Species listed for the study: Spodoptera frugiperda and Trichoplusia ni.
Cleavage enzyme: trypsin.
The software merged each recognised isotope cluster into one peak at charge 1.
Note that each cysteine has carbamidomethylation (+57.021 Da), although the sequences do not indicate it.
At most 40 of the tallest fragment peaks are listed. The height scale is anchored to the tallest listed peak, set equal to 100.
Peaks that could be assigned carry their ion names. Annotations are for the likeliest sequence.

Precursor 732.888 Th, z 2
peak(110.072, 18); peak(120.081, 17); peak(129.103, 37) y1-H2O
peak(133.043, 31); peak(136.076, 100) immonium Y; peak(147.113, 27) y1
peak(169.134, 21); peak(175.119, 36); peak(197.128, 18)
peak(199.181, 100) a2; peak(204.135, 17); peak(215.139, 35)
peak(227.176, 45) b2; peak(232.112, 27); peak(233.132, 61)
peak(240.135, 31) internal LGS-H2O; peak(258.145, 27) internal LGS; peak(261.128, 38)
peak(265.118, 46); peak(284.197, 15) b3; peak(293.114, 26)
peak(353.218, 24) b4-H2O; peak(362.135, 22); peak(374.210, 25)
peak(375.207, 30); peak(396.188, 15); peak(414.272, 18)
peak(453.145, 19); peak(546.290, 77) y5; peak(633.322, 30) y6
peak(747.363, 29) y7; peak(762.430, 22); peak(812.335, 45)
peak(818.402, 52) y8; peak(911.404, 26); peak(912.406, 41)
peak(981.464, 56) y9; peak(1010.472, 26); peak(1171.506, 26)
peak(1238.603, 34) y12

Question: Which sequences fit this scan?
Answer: ILGSLYANSPSQSK
Match confidence: near certain, 99%

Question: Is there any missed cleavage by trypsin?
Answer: It has none.